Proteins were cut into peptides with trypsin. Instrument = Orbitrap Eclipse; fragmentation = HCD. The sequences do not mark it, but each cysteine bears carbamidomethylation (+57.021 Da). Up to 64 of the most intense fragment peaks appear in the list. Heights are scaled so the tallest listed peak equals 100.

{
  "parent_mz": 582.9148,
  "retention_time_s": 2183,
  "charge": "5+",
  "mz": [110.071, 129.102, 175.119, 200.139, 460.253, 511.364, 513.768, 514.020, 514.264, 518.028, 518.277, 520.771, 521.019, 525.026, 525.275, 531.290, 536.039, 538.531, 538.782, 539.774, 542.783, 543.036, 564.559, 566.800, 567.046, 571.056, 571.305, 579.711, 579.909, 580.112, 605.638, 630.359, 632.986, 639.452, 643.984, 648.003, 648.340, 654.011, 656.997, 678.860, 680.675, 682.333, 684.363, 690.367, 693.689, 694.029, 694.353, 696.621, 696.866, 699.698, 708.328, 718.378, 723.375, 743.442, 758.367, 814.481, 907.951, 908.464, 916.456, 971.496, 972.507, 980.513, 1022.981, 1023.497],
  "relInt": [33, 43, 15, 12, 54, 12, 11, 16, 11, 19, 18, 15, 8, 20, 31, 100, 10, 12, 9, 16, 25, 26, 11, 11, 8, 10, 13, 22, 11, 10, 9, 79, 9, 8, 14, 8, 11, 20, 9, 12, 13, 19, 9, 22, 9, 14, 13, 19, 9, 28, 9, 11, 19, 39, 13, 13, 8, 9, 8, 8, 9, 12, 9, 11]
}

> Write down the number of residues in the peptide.
The peptide is 27 residues long.

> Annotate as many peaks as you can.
{"175.119": "y1 +R", "460.253": "y4 +GID", "531.290": "y5 +A", "630.359": "y6 +V", "743.442": "y7 +L", "814.481": "y8 +A", "605.638": "y17+++", "643.984": "y18+++ +D", "1022.981": "y19++ +D", "682.333": "y19+++", "200.139": "b2 +KA", "511.364": "b5 +VIV", "639.452": "b6 +K", "980.513": "b18++", "654.011": "b18+++", "699.698": "b19+++ +H", "723.375": "b20+++ +A", "514.264": "y5-NH3", "971.496": "b18-H2O++", "110.071": "imm(H)"}

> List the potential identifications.
KAVIVKNIDDGTSDRPYSHALVAGIDR
Est. probability: 0.99

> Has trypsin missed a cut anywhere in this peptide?
missed=2; after K1 and K6.

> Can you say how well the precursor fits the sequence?
Computed m/z 582.9145, giving +0.6 ppm error.

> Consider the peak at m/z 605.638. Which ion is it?
m/z 605.638, ion y17+++, the last 17 residues (GTSDRPYSHALVAGIDR), charge 3+.

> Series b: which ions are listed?
b2, b5, b6, b18, b19 and b20.